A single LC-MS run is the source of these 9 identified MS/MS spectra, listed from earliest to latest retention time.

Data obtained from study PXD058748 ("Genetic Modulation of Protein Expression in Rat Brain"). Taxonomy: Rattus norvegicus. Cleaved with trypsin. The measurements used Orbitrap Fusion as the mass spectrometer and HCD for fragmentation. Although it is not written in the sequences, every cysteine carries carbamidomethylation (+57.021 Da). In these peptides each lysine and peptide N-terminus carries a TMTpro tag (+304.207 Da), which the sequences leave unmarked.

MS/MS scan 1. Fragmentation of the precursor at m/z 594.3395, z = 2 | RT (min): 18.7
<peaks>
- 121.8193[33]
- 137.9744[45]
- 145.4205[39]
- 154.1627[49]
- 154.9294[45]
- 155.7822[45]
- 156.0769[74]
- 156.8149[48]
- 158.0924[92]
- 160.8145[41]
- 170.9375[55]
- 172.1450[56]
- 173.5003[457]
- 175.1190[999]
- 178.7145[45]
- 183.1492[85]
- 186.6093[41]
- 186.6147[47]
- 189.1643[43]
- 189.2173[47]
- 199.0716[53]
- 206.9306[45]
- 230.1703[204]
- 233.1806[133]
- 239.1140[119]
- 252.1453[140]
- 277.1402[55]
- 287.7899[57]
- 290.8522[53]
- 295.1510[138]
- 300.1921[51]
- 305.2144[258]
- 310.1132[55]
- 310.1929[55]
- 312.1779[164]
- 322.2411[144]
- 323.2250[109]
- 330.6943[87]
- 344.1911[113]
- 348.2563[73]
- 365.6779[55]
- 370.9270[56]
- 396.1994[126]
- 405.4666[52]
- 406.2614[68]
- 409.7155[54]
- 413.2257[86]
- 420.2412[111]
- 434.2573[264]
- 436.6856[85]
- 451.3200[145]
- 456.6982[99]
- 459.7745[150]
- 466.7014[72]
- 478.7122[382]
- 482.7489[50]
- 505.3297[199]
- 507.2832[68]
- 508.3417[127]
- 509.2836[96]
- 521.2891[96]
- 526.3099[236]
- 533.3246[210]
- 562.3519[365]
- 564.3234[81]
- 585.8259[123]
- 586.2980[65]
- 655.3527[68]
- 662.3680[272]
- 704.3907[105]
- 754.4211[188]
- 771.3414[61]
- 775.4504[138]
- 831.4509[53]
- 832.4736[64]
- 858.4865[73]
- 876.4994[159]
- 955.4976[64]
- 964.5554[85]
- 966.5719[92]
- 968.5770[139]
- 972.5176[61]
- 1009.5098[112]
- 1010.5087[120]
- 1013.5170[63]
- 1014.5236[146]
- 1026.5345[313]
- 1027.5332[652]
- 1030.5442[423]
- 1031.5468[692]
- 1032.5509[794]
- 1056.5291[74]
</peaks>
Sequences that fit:
* EVELTHR	near certain
Intensity explained: 31%
Peak annotations: 158.0924 y1-NH3 | 175.1190 y1 | 295.1510 y2-NH3 | 305.2144 tag ion | 312.1779 y2 | 396.1994 y3-NH3 | 406.2614 a1 | 413.2257 y3 | 434.2573 b1 | 505.3297 a2 | 507.2832 b6++ | 509.2836 y4-NH3 | 526.3099 y4 | 533.3246 b2 | 585.8259 p-NH3++ | 655.3527 y5 | 662.3680 b3 | 754.4211 y6 | 775.4504 b4 | 858.4865 b5-H2O | 876.4994 b5

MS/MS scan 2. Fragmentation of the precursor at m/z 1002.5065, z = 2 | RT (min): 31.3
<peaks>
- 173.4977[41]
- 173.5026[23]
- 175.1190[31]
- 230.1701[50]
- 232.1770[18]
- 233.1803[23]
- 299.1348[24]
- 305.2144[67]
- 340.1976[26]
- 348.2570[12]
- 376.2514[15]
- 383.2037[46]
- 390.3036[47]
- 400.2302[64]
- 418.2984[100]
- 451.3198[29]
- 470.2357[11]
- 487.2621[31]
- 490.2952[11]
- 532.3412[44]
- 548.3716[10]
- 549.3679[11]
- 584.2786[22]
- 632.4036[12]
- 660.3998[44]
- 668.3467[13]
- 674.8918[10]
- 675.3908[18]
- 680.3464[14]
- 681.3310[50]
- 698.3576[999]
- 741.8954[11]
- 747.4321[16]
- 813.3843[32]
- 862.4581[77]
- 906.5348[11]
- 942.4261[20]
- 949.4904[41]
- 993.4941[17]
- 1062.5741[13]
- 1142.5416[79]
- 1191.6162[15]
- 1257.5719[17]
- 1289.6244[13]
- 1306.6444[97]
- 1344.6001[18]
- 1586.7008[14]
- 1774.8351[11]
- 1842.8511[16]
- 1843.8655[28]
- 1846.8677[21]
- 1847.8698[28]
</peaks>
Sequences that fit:
* LNQSDSIEDPNSPAGR	very likely
Intensity explained: 83%
Peak annotations: 175.1190 y1 | 299.1348 internal PNS | 305.2144 tag ion | 383.2037 y4-NH3 | 390.3036 a1 | 400.2302 y4 | 418.2984 b1 | 470.2357 y5-NH3 | 487.2621 y5 | 532.3412 b2 | 584.2786 y6-NH3 | 632.4036 a3 | 660.3998 b3 | 680.3464 y7-H2O | 681.3310 y7-NH3 | 698.3576 y7 | 747.4321 b4 | 813.3843 y8 | 862.4581 b5 | 942.4261 y9 | 949.4904 b6 | 993.4941 p-H2O++ | 1062.5741 b7 | 1142.5416 y11 | 1191.6162 b8 | 1257.5719 y12 | 1289.6244 b9-NH3 | 1306.6444 b9 | 1344.6001 y13 | 1586.7008 y15

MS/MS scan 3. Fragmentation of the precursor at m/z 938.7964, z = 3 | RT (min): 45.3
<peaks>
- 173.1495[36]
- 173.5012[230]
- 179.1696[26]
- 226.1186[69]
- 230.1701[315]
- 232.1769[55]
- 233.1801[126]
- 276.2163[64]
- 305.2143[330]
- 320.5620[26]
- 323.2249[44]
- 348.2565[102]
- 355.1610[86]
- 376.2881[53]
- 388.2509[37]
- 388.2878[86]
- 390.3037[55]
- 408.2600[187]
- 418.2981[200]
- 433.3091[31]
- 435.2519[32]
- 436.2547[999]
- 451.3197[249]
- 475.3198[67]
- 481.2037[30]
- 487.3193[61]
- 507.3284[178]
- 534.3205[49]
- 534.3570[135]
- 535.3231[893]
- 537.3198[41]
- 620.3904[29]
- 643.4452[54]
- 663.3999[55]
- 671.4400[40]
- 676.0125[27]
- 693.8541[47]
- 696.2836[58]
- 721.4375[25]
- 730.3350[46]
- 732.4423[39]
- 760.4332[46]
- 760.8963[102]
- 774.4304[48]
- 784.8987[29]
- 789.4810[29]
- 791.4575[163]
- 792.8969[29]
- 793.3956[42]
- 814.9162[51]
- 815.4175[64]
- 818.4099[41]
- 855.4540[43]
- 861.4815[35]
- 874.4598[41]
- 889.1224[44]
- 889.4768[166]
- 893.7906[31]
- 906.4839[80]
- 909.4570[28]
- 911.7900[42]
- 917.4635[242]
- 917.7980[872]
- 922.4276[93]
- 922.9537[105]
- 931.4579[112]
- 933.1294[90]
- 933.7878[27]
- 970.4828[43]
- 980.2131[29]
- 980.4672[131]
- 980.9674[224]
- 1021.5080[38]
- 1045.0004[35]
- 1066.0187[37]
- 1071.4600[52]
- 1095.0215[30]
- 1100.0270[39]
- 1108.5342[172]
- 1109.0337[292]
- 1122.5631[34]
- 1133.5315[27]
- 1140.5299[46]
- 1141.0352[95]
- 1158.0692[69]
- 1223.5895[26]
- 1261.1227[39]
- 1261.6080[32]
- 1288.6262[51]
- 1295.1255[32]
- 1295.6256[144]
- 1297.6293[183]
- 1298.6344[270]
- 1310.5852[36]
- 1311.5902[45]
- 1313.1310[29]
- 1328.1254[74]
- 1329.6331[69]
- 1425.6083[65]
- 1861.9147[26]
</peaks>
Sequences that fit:
* MVPQEPEDRLETDDQEM[Oxidation]K	near certain
Intensity explained: 54%
Peak annotations: 305.2143 tag ion | 355.1610 internal PQE | 408.2600 a1 | 433.3091 y1-H2O | 436.2547 b1 | 451.3197 y1 | 507.3284 a2 | 534.3570 y2-CH4SO | 535.3231 b2 | 663.3999 y3-CH4SO | 693.8541 b9++ | 696.2836 internal PQEPED | 732.4423 a4 | 760.4332 b4 | 760.8963 y10-CH4SO++ | 791.4575 y4-CH4SO | 792.8969 y10++ | 793.3956 y10++ iso1 | 814.9162 b11++ | 815.4175 b11++ iso1 | 855.4540 y4 | 861.4815 a5 | 889.4768 b5 | 906.4839 y5-CH4SO | 917.4635 p-CH4SO+++ | 922.9537 b13++ | 933.1294 p-NH3+++ | 970.4828 y5 | 980.4672 b14++ | 980.9674 b14++ iso1 | 1021.5080 y6-CH4SO | 1108.5342 y16-CH4SO++ | 1109.0337 y16-CH4SO++ iso1 | 1122.5631 y7-CH4SO | 1140.5299 y16++ | 1141.0352 y16++ iso1 | 1861.9147 y13-CH4SO

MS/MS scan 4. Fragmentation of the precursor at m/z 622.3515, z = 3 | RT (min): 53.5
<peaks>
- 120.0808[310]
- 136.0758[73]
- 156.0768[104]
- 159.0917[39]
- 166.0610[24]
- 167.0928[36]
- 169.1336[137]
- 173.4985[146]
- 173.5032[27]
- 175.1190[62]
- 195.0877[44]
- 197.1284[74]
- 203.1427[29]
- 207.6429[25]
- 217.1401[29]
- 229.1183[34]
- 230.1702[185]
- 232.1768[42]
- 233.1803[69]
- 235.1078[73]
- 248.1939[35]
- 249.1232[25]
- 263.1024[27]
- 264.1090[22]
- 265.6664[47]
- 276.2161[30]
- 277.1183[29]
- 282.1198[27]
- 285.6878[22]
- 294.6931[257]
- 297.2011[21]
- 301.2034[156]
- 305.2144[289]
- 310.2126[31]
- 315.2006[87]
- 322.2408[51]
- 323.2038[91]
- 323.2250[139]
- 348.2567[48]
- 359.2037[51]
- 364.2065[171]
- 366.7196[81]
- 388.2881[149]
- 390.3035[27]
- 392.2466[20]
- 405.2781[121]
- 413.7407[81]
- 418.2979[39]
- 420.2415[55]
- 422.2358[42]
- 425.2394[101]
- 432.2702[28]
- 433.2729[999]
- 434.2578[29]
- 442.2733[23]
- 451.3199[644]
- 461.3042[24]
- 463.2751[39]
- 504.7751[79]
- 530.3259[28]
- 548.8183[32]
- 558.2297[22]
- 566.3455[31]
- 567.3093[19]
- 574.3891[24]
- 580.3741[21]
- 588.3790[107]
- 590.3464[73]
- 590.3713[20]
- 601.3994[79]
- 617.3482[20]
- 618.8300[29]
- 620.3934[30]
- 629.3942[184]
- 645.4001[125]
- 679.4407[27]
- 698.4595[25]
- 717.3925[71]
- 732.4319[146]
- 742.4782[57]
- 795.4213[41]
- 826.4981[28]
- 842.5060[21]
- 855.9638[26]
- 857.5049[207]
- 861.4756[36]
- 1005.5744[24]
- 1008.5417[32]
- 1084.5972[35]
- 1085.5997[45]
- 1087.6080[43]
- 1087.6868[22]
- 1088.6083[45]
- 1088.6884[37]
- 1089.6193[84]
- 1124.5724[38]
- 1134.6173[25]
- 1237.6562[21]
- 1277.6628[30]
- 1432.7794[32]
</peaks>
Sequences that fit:
* QPVLDFESGHK	near certain
Intensity explained: 60%
Peak annotations: 120.0808 immonium F | 167.0928 internal GH-CO | 169.1336 internal PV-CO | 195.0877 internal GH | 197.1284 internal PV | 229.1183 internal LD | 235.1078 internal DF-CO | 249.1232 internal FE-CO | 263.1024 internal DF | 264.1090 internal SGH-H2O | 277.1183 internal FE | 282.1198 internal SGH | 294.6931 y2++ | 305.2144 tag ion | 310.2126 internal PVL | 323.2038 y3++ | 366.7196 y4++ | 405.2781 a1 | 422.2358 y5-H2O++ | 425.2394 internal PVLD | 433.2729 b1 | 451.3199 y1 | 504.7751 y6++ | 530.3259 b2 | 588.3790 y2 | 601.3994 a3 | 618.8300 y8++ | 629.3942 b3 | 645.4001 y3 | 732.4319 y4 | 742.4782 b4 | 857.5049 b5 | 861.4756 y5 | 1008.5417 y6 | 1277.6628 b9 | 1432.7794 y10

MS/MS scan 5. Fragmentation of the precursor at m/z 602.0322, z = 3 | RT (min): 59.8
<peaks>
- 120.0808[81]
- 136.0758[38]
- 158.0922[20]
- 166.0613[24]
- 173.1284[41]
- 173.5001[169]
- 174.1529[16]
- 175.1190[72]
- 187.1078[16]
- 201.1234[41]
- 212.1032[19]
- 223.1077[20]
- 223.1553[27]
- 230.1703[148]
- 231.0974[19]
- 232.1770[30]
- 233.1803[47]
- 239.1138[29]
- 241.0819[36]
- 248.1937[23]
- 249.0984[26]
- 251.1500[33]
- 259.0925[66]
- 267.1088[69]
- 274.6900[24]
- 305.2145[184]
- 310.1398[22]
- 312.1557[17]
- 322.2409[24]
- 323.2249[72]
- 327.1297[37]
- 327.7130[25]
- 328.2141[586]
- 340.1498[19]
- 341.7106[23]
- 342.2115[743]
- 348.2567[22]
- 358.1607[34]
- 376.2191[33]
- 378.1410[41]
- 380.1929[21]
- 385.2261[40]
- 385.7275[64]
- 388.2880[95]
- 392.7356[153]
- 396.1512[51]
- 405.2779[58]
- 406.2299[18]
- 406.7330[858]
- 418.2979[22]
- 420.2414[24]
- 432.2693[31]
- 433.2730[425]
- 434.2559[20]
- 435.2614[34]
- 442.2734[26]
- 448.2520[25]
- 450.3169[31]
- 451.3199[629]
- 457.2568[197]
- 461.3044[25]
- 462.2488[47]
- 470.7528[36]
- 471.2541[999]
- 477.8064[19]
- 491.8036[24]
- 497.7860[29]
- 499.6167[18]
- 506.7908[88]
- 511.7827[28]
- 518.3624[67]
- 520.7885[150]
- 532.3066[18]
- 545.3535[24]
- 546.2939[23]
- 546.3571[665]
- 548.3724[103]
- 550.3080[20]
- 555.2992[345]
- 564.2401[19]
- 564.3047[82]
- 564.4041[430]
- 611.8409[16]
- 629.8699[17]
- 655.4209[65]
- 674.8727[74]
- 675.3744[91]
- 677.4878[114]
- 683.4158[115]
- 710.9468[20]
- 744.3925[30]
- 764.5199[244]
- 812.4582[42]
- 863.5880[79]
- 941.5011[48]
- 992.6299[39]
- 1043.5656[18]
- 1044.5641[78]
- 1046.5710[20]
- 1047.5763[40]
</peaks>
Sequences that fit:
* QLHEEVSLLK	near certain
Intensity explained: 69%
Peak annotations: 173.1284 internal SL-CO | 187.1078 internal VS | 201.1234 internal SL | 223.1553 internal LH-CO | 231.0974 internal EE-CO | 239.1138 internal HE-CO | 241.0819 internal EE-H2O | 249.0984 internal HE-H2O | 251.1500 internal LH | 259.0925 internal EE | 267.1088 internal HE | 305.2145 tag ion | 340.1498 internal EEV-H2O | 342.2115 b3++ | 358.1607 internal EEV | 378.1410 internal HEE-H2O | 380.1929 internal LHE | 396.1512 internal HEE | 405.2779 a1 | 406.7330 b4++ | 433.2730 b1 | 451.3199 y1 | 462.2488 b5-H2O++ | 471.2541 b5++ | 511.7827 b6-H2O++ | 518.3624 a2 | 520.7885 b6++ | 546.3571 b2 | 555.2992 b7-H2O++ | 564.3047 b7++ | 564.4041 y2 | 611.8409 b8-H2O++ | 629.8699 y8++ | 655.4209 a3 | 677.4878 y3 | 683.4158 b3 | 764.5199 y4 | 812.4582 b4 | 863.5880 y5 | 941.5011 b5 | 992.6299 y6

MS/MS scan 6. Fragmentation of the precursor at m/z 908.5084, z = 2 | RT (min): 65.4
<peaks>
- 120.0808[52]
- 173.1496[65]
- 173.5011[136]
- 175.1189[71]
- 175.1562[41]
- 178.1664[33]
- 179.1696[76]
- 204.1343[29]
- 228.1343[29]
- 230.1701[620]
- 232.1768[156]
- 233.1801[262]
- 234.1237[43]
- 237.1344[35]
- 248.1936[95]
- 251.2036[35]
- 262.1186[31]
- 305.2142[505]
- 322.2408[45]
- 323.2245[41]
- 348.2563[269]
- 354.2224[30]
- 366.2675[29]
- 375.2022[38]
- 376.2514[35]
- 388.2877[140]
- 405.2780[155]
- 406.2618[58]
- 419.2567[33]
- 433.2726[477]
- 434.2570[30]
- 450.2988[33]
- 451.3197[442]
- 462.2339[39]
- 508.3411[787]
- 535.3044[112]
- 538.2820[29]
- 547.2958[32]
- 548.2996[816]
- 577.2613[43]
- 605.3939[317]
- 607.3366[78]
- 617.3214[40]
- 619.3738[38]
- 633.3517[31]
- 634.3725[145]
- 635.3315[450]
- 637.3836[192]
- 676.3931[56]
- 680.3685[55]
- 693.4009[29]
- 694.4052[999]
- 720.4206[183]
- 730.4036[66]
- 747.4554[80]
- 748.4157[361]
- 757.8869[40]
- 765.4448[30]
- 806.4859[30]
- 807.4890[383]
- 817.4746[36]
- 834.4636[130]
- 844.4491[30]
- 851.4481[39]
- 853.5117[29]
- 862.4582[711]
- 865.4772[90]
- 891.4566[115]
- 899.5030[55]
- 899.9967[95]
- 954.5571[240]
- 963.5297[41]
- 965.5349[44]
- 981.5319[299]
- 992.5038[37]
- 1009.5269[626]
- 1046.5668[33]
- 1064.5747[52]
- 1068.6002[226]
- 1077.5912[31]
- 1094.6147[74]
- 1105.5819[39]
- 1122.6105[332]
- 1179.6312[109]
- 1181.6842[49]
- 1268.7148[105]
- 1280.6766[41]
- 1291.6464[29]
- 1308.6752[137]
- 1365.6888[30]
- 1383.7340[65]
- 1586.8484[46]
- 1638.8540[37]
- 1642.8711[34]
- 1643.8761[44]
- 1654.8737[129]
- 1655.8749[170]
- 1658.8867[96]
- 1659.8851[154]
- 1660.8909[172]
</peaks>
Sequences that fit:
* QDSLNFIGEGK	near certain
Intensity explained: 67%
Peak annotations: 120.0808 immonium F | 228.1343 internal LN | 234.1237 internal NF-CO | 262.1186 internal NF | 305.2142 tag ion | 375.2022 internal LNF | 405.2780 a1 | 433.2726 b1 | 451.3197 y1 | 462.2339 internal SLNF | 508.3411 y2 | 548.2996 b2 | 607.3366 a3 | 617.3214 b3-H2O | 619.3738 y3-H2O | 635.3315 b3 | 637.3836 y3 | 676.3931 y4-H2O | 694.4052 y4 | 720.4206 a4 | 730.4036 b4-H2O | 748.4157 b4 | 807.4890 y5 | 834.4636 a5 | 844.4491 b5-H2O | 862.4582 b5 | 899.5030 p-H2O++ | 899.9967 p-NH3++ | 954.5571 y6 | 981.5319 a6 | 992.5038 b6-NH3 | 1009.5269 b6 | 1068.6002 y7 | 1094.6147 a7 | 1105.5819 b7-NH3 | 1122.6105 b7 | 1179.6312 b8 | 1181.6842 y8 | 1268.7148 y9 | 1280.6766 a9 | 1291.6464 b9-NH3 | 1308.6752 b9 | 1365.6888 b10 | 1383.7340 y10

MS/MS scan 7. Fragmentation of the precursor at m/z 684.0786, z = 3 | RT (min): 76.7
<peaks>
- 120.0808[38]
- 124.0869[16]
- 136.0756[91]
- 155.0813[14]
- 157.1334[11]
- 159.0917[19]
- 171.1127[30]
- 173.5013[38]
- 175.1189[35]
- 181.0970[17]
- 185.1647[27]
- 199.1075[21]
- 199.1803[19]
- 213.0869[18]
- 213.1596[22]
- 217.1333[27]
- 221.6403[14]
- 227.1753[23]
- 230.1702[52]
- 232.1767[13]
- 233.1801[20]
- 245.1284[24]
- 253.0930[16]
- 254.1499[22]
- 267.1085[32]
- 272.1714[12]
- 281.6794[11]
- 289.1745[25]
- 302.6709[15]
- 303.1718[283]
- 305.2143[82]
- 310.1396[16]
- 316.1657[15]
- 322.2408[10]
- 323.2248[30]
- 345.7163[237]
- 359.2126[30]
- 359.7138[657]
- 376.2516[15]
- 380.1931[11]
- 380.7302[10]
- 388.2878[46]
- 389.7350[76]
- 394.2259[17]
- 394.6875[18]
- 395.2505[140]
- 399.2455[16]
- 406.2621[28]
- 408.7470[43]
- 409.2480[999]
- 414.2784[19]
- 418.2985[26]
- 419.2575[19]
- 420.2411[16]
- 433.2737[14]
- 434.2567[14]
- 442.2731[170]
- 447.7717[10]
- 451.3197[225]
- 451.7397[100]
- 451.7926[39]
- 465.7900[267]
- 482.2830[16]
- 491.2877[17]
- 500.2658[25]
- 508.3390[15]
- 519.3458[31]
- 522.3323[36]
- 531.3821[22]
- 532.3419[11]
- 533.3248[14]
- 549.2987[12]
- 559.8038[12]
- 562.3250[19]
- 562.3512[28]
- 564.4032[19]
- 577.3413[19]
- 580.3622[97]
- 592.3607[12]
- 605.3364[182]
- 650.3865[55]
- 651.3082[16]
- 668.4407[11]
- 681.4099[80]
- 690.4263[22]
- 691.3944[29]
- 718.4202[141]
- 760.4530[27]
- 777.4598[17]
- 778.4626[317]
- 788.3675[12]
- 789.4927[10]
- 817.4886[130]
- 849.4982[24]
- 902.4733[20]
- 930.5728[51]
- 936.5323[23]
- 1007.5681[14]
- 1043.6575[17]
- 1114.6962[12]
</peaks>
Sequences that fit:
* HYIVLLASAPTEK	near certain
Intensity explained: 71%
Peak annotations: 136.0756 immonium Y | 171.1127 internal PT-CO | 181.0970 internal PT-H2O | 185.1647 internal IV-CO | 199.1075 internal PT | 199.1803 internal LL-CO | 213.1596 internal IV | 221.6403 b1++ | 227.1753 internal LL | 281.6794 y2-H2O++ | 303.1718 b2++ | 305.2143 tag ion | 359.7138 b3++ | 380.7302 y4-H2O++ | 389.7350 y4++ | 409.2480 b4++ | 414.2784 a1 | 442.2731 b1 | 451.3197 y1 | 465.7900 b5++ | 522.3323 b6++ | 562.3512 y2-H2O | 577.3413 a2 | 580.3622 y2 | 592.3607 b8-H2O++ | 605.3364 b2 | 681.4099 y3 | 690.4263 a3 | 718.4202 b3 | 760.4530 y4-H2O | 778.4626 y4 | 789.4927 a4 | 817.4886 b4 | 849.4982 y5 | 930.5728 b5 | 936.5323 y6 | 1007.5681 y7 | 1043.6575 b6 | 1114.6962 b7

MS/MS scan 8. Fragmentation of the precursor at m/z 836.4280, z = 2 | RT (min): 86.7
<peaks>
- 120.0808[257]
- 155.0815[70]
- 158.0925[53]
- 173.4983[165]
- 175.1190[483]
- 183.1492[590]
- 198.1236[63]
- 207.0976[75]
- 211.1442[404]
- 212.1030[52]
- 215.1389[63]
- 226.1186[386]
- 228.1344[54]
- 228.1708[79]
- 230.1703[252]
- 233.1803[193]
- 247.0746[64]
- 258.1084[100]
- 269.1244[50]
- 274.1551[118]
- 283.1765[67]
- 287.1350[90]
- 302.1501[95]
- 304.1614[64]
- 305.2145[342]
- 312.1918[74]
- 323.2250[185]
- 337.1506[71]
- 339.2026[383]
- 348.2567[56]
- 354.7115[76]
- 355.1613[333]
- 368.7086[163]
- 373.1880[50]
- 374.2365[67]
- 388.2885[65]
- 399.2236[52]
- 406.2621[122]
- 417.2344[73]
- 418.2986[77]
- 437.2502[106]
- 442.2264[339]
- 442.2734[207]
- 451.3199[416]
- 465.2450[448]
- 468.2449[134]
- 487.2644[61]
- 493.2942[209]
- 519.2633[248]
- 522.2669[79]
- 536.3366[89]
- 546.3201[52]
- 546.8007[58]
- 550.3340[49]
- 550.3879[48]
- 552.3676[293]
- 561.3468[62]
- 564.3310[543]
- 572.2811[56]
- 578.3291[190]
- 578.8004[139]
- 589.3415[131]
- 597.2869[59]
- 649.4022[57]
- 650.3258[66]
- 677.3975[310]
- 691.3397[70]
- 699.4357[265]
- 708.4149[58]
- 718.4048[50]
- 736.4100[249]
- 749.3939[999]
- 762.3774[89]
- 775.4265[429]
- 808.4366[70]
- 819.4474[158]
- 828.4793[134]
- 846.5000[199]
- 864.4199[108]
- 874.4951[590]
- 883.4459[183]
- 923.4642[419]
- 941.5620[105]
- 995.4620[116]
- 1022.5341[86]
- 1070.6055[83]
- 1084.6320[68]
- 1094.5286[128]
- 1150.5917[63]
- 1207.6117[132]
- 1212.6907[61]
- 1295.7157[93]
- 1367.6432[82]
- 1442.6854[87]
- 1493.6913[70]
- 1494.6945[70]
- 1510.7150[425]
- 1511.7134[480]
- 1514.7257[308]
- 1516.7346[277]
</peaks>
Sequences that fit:
* CLVMDVQAFER	near certain
Intensity explained: 27%
Peak annotations: 120.0808 immonium F | 158.0925 y1-NH3 | 175.1190 y1 | 287.1350 y2-NH3 | 304.1614 y2 | 305.2145 tag ion | 437.2502 a1 | 465.2450 b1 | 522.2669 y4 | 550.3340 a2 | 578.3291 b2 | 649.4022 a3 | 650.3258 y5 | 677.3975 b3 | 749.3939 y6 | 808.4366 b4 | 864.4199 y7 | 923.4642 b5 | 995.4620 y8 | 1022.5341 b6 | 1094.5286 y9 | 1150.5917 b7 | 1207.6117 y10

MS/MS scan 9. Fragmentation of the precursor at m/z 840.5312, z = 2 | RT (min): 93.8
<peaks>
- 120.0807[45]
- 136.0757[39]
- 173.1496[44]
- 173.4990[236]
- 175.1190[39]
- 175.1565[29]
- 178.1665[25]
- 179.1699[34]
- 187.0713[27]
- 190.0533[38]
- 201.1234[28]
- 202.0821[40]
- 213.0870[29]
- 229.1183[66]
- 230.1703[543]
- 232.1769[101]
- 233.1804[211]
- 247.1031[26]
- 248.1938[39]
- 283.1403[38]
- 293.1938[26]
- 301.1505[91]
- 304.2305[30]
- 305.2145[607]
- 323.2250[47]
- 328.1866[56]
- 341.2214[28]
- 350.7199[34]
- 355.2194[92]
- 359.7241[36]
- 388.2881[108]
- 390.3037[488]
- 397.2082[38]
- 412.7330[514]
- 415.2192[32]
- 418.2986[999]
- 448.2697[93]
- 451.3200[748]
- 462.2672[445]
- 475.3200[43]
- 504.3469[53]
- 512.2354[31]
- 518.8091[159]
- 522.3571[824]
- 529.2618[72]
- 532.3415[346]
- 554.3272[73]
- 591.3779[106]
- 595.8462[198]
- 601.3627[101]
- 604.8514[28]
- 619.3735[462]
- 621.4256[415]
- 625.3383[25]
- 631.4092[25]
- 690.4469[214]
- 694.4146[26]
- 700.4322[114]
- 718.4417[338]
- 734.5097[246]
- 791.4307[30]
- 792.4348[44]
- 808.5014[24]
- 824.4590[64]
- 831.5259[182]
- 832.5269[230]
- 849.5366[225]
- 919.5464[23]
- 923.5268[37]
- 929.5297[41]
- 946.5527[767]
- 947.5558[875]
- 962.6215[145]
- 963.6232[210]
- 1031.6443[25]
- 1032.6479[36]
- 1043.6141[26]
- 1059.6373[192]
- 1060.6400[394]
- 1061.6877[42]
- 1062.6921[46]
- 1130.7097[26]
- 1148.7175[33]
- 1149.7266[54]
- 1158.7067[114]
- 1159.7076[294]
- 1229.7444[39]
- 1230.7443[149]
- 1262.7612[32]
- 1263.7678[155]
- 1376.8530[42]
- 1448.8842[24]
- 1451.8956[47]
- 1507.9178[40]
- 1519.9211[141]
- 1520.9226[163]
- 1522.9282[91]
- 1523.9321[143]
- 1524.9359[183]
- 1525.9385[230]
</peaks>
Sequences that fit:
* INSVLDIVAK	near certain
Intensity explained: 58%
Peak annotations: 201.1234 internal LD-CO | 202.0821 internal NS | 229.1183 internal LD | 283.1403 internal NSV-H2O | 301.1505 internal NSV | 305.2145 tag ion | 328.1866 internal VLD | 390.3037 a1 | 415.2192 internal SVLD | 418.2986 b1 | 451.3200 y1 | 504.3469 a2 | 522.3571 y2 | 532.3415 b2 | 591.3779 a3 | 601.3627 b3-H2O | 619.3735 b3 | 621.4256 y3 | 690.4469 a4 | 700.4322 b4-H2O | 718.4417 b4 | 734.5097 y4 | 831.5259 b5 | 849.5366 y5 | 929.5297 b6-NH3 | 946.5527 b6 | 947.5558 b6 iso1 | 962.6215 y6 | 1031.6443 a7 | 1059.6373 b7 | 1061.6877 y7 | 1062.6921 y7 iso1 | 1130.7097 y8-H2O | 1148.7175 y8 | 1158.7067 b8 | 1229.7444 b9 | 1262.7612 y9